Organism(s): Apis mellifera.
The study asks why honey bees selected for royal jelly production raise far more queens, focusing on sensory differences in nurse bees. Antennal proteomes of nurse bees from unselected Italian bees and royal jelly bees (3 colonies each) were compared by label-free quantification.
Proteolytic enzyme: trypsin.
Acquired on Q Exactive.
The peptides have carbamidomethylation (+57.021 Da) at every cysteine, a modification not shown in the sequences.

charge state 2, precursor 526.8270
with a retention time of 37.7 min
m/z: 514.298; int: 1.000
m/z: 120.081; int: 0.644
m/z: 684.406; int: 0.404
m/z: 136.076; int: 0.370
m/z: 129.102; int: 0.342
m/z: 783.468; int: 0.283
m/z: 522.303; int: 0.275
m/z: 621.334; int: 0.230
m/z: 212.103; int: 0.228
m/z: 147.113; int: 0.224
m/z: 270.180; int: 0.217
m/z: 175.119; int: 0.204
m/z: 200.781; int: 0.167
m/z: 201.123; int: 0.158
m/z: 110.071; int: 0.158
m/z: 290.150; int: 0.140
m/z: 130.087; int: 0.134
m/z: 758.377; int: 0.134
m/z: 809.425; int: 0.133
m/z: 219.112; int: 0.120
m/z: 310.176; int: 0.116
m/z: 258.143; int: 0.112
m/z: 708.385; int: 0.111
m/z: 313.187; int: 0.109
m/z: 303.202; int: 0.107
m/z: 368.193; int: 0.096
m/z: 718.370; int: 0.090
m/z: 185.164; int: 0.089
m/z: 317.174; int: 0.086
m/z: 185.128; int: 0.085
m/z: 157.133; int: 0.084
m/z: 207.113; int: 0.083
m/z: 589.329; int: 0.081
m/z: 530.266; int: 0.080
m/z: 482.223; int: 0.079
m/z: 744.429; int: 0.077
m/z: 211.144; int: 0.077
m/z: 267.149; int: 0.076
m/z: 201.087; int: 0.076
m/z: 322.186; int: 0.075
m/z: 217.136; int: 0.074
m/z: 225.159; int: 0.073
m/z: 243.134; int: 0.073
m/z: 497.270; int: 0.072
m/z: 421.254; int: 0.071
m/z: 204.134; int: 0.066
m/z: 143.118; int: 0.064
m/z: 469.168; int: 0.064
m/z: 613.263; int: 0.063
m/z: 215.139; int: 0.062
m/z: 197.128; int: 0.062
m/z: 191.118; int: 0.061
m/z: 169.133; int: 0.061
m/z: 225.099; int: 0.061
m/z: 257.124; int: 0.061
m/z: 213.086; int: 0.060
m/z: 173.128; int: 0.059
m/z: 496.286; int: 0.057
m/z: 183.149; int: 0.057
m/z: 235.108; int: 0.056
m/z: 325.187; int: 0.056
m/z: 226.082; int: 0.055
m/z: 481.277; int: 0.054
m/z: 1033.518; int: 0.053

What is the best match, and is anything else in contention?
VGIVGIPNVGK 99%

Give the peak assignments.
y5 514.298 | y7 684.406 | a2 129.102 | y8 783.468 | y1 147.113 | b3 270.180 | y1-17 130.087 | y3 303.202 | PNVG internal 368.193 | y5-17 497.270 | y2 204.134 | IPN internal 325.187

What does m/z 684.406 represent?
m/z 684.406, ion y7, the last 7 residues (GIPNVGK), charge 1+.

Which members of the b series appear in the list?
b3.

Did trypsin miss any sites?
None.

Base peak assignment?
The identity of the m/z 514.298 peak is y5: the last 5 residues (PNVGK), charge 1+.